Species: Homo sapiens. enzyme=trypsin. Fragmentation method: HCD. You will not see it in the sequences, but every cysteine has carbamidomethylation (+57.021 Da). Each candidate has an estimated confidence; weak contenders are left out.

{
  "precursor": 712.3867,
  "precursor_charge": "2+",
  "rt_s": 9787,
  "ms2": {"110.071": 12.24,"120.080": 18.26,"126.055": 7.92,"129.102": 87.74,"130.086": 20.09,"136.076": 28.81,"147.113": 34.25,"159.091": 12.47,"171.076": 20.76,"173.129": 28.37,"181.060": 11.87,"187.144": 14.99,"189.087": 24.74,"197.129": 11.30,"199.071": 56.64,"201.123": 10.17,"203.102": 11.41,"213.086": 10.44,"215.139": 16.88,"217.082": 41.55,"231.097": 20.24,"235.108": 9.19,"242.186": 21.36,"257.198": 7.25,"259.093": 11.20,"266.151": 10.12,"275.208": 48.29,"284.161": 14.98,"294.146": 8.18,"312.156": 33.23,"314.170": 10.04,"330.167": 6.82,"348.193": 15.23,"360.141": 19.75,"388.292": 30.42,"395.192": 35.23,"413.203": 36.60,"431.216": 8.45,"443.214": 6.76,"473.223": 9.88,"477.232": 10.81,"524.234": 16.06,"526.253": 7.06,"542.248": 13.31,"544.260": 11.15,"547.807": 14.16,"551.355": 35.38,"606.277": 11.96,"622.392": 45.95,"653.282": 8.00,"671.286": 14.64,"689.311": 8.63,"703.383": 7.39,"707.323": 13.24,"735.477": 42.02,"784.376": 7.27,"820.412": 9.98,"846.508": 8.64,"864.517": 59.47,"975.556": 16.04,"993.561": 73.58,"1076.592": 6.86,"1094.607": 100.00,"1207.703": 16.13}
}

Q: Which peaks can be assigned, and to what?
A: 147.113: y_1 +K | 275.208: y_2 +K | 388.292: y_3 +L | 551.355: y_4 +Y | 622.392: y_5 +A | 735.477: y_6 +L | 864.517: y_7 +E | 993.561: y_8 +E | 1094.607: y_9 +T | 547.807: y_9 2+ | 1207.703: y_10 +L | 217.082: b_2 +ES | 330.167: b_3 +L | 431.216: b_4 +T | 129.102: y_1-H2O | 130.086: y_1-NH3 | 257.198: y_2-H2O | 846.508: y_7-H2O | 975.556: y_8-H2O | 1076.592: y_9-H2O | 199.071: b_2-H2O | 312.156: b_3-H2O | 413.203: b_4-H2O | 542.248: b_5-H2O | 671.286: b_6-H2O | 784.376: b_7-H2O | 189.087: a_2 | 703.383: p-H2O 2+ | 173.129: SL-CO internal | 187.144: LT-CO internal | 197.129: LT-H2O internal | 201.123: SL internal | 203.102: TE-CO internal | 213.086: TE-H2O internal | 215.139: LT internal | 231.097: TE internal | 235.108: AY internal | 242.186: LK internal | 259.093: EE internal | 314.170: ELA internal | 348.193: LAY internal | 360.141: TEE internal | 443.214: EELA internal | 473.223: LTEE internal | 477.232: ELAY internal | 136.076: Imm-Y

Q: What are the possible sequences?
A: ESLTEELAYLKK
Assignment confidence: secure, 99%
Lower-ranked matches: none close

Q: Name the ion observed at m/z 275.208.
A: For m/z 275.208, the assignment is y_2: the last 2 residues (KK), charge 1+.